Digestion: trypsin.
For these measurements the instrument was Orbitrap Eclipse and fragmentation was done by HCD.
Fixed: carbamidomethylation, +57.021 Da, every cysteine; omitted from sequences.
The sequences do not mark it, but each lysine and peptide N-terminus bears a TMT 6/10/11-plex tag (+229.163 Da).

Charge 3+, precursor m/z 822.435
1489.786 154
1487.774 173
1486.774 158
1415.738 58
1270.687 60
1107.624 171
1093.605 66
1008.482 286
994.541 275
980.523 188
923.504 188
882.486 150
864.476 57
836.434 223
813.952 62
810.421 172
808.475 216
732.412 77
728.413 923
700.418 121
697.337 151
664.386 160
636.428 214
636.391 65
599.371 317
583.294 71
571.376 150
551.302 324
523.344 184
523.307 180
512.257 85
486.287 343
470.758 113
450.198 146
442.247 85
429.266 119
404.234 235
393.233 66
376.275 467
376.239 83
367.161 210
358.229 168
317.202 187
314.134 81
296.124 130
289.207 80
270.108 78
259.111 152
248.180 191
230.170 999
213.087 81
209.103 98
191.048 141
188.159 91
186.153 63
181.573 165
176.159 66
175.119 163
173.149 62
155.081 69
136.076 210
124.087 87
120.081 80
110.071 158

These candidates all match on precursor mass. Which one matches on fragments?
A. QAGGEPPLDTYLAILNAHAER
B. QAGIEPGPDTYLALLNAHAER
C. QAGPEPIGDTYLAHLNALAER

Answer: B, QAGIEPGPDTYLALLNAHAER. b and y ions that find a matching peak: 13 for A, 16 for B and 9 for C.

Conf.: 99%
What each peak is: imm(H) (110.071), imm(Y) (136.076), y1 (175.119), intact tag (230.170), int. GPD (270.108), int. PDT-H2O (296.124), int. PDT (314.134), b1 (358.229), int. PGPD (367.161), b2 (429.266), b3 (486.287), y4 (512.257), a4 (571.376), y5 (583.294), b4 (599.371), y6 (697.337), a5 (700.418), b5 (728.413), y7 (810.421), b7-H2O (864.476), b7 (882.486), y8 (923.504), y9 (994.541), y10 (1107.624), y11 (1270.687), y13 (1486.774), y13 13C (1487.774)
Another precursor seems to contribute: SSFIGDGDIFK (2+), giving y1 (376.275), b2 (404.234), y2 (523.344), b3 (551.302), y3 (636.428), b4 (664.386), y5 (808.475), b6 (836.434), y7 (980.523), b8 (1008.482), y8 (1093.605)